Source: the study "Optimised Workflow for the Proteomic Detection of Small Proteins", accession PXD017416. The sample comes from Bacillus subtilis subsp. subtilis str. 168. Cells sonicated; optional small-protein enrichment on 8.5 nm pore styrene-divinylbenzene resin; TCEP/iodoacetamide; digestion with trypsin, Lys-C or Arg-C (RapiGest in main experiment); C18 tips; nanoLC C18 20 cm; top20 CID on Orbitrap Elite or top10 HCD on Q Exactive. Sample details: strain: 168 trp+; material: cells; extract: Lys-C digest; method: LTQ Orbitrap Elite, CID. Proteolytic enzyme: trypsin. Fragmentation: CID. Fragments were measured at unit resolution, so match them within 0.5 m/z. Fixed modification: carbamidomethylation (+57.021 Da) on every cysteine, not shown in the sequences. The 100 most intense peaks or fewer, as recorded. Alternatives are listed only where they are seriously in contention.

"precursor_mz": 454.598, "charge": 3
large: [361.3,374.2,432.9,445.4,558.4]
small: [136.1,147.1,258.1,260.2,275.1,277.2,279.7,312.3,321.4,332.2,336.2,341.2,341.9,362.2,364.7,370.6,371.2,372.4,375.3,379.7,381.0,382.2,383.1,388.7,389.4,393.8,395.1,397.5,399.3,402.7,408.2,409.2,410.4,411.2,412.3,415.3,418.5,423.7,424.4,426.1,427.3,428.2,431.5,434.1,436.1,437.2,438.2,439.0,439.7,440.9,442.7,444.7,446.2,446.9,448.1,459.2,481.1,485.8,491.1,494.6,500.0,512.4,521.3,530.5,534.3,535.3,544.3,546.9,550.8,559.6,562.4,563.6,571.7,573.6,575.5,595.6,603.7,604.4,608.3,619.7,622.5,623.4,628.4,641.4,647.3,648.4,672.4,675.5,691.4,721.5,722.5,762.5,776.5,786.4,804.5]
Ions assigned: [(147.1, "y1"), (374.2, "y3"), (445.4, "y4"), (558.4, "y5"), (279.7, "y5++"), (721.5, "y6"), (361.3, "y6++"), (399.3, "b3"), (512.4, "b4"), (641.4, "b5"), (804.5, "b6"), (402.7, "b6++"), (608.3, "b10++"), (312.3, "b5-H2O++"), (393.8, "b6-H2O++"), (375.3, "y3 13C"), (446.2, "y4 13C"), (722.5, "y6 13C")]
Rank 1: ERILEYLAVQK
Confidence: 99%
Modified residues: none
Formula: C62H104N16O18
Matched intensity: 44%
Bond coverage: 7 of 10
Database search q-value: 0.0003
Organism: Bacillus subtilis
Order not shown by the fragments: E1-I3, V9-Q10